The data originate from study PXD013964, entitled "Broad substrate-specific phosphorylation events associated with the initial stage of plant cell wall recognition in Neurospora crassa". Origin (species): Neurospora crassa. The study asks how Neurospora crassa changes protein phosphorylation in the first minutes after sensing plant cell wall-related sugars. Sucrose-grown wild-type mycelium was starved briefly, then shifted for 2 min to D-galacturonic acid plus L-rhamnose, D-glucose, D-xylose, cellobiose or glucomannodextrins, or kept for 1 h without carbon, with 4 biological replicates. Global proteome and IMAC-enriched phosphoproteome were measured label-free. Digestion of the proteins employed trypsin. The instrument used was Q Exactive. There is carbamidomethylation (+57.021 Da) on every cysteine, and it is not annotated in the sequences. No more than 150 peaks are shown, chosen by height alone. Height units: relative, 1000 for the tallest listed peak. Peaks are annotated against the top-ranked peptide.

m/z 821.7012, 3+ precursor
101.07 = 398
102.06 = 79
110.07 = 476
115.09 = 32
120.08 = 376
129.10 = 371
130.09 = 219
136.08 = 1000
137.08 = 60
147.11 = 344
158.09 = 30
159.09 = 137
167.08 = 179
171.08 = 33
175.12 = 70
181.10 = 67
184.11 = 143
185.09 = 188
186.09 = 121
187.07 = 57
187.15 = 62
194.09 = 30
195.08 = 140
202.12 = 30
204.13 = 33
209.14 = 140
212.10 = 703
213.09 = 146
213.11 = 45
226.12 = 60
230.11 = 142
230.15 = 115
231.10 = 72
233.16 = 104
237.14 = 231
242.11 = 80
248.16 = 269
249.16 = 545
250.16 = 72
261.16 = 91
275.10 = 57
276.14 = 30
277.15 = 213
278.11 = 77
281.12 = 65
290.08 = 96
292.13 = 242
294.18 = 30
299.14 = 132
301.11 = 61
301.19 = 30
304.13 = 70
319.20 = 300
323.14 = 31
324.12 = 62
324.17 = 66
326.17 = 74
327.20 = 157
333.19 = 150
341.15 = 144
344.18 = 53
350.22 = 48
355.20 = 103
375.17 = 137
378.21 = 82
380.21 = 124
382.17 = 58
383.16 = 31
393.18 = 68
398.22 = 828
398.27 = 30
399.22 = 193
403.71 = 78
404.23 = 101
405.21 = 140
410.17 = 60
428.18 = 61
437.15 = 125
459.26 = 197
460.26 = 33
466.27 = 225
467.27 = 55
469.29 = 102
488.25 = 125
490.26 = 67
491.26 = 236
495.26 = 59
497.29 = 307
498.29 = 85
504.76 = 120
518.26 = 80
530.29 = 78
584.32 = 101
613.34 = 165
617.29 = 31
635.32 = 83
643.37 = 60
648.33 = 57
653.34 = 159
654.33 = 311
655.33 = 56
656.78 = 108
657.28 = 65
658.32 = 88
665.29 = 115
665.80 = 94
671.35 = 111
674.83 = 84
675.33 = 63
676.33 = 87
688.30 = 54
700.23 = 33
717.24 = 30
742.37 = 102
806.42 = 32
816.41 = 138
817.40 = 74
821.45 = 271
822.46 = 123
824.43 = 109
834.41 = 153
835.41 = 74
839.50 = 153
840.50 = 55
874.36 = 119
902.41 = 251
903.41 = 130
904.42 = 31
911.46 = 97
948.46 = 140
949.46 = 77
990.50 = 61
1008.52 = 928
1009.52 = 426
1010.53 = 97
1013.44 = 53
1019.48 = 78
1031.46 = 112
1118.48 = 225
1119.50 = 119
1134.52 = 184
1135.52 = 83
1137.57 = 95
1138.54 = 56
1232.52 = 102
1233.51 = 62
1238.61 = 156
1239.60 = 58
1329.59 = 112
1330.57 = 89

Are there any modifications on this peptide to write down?
No, none to report.

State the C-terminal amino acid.
Lysine [K].

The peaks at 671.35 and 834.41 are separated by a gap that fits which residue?
It works out to 163.06, which fits tyrosine (Y) (residue mass 163.06).

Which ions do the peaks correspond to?
147.11 → y1 +K
248.16 → y2 +T
319.20 → y3 +A
613.34 → y5 +FF
742.37 → y6 +E
902.41 → y7 +C
1031.46 → y8 +E
1118.48 → y9 +S
1232.52 → y10 +N
1329.59 → y11 +P
665.29 → y11^2
261.16 → b2 +FI
398.22 → b3 +H
497.29 → b4 +V
584.32 → b5 +S
671.35 → b6 +S
834.41 → b7 +Y
948.46 → b8 +N
1134.52 → b10 +AD
129.10 → y1-H2O
130.09 → y1-NH3
230.15 → y2-H2O
301.19 → y3-H2O
1013.44 → y8-H2O
656.78 → y11-NH3^2
380.21 → b3-H2O
653.34 → b6-H2O
816.41 → b7-H2O
233.16 → a2
469.29 → a4
806.42 → a7
158.09 → int. NA-CO
184.11 → int. PN-CO
185.09 → int. DP-CO
186.09 → int. NA
187.07 → int. AD
209.14 → int. HV-CO
212.10 → int. PN
213.09 → int. DP
237.14 → int. HV
278.11 → int. YN
281.12 → int. PNS-H2O
290.08 → int. EC
299.14 → int. PNS
301.11 → int. NAD
324.17 → int. HVS
350.22 → int. IHV
428.18 → int. PNSE
437.15 → int. CEF
102.06 → immonium E
110.07 → immonium H
120.08 → immonium F
136.08 → immonium Y
137.08 → immonium Y M+1
213.11 → int. PN M+1
399.22 → b3 M+1
498.29 → b4 M+1
657.28 → y11-NH3^2 M+1
665.80 → y11^2 M+1
835.41 → b7 M+1
903.41 → y7 M+1
904.42 → y7 M+2
949.46 → b8 M+1
1135.52 → b10 M+1

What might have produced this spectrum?
FIHVSSYNADPNSECEFFATK
Confidence: 99%

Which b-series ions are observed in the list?
b2, b3, b4, b5, b6, b7, b8 and b10.

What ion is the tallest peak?
That peak, m/z 136.08, is immonium Y: the immonium ion of tyrosine.

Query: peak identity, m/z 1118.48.
m/z 1118.48 = y9; the last 9 residues (SECEFFATK), charge 1+.